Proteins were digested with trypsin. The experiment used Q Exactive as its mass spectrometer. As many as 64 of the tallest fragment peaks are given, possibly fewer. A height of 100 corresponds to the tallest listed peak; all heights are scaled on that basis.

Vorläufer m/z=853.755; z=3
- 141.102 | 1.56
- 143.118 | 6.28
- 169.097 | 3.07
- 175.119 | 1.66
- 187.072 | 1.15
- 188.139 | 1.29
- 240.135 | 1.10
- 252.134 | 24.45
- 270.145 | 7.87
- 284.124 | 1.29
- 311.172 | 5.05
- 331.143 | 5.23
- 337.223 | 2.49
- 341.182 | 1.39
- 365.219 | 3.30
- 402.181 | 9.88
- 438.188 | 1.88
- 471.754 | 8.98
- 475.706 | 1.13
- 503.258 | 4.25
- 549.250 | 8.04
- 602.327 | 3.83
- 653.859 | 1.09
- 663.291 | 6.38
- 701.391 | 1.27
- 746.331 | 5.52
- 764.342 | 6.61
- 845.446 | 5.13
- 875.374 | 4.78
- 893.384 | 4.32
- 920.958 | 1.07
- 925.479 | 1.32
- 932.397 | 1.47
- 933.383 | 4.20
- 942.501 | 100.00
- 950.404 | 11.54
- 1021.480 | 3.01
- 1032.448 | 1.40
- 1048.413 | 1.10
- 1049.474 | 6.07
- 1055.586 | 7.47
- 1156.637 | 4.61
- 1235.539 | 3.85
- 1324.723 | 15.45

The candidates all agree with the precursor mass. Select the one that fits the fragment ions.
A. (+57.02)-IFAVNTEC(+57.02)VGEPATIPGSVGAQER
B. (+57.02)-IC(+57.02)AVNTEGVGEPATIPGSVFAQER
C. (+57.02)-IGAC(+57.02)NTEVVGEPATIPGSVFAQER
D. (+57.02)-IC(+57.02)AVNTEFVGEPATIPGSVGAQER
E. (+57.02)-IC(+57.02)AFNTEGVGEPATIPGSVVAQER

E
How many b and y ions match? 4 for A, 5 for B, 3 for C, 5 for D and 20 for E.

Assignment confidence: high, 85%
Fragment annotation: 141.102 is internal PA-CO | 143.118 is a1 | 169.097 is internal PA | 175.119 is y1 | 187.072 is internal EG | 252.134 is y4^2 | 270.145 is internal PAT | 284.124 is internal GEP | 331.143 is b2 | 341.182 is internal PGSV | 402.181 is b3 | 471.754 is y9^2 | 503.258 is y4 | 549.250 is b4 | 602.327 is y5 | 653.859 is y13-H2O^2 | 663.291 is b5 | 701.391 is y6 | 746.331 is b6-H2O | 764.342 is b6 | 845.446 is y8 | 875.374 is b7-H2O | 893.384 is b7 | 925.479 is y9-NH3 | 932.397 is b8-H2O | 933.383 is b8-NH3 | 942.501 is y9 | 950.404 is b8 | 1021.480 is a9 | 1032.448 is b9-NH3 | 1049.474 is b9 | 1055.586 is y10 | 1156.637 is y11 | 1235.539 is b11 | 1324.723 is y13